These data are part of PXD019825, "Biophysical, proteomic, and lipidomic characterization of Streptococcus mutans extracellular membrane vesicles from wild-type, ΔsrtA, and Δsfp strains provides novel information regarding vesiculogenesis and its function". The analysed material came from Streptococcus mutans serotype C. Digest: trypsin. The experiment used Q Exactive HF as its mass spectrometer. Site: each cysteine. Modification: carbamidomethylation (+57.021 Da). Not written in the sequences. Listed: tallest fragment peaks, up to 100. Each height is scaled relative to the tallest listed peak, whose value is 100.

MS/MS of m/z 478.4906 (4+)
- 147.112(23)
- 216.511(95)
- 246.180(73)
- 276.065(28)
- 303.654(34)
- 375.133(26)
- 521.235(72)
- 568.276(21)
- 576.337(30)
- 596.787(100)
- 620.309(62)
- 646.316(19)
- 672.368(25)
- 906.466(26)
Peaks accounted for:
ion	m/z
b12++	596.79
y2	246.18
y4	521.24
y5	620.31
CD internal	276.07
VCD internal	375.13
b8	906.47
b6	672.37
y1	147.11
b11++	568.28
b13++	646.32
Sequence: DTSLRVPHGGDGVVCDVK (highly likely)
Elemental formula: C79H131N25O28S | Theoretical neutral mass: 1909.9316 Da | Error: +0.9 ppm | Explained intensity: 75% | Bond coverage: 8 of 17 | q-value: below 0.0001 | Protein's organism: Streptococcus mutans | Order not fixed by the main ion series: D1-V6, P7-H8, G9-D11, C15-D16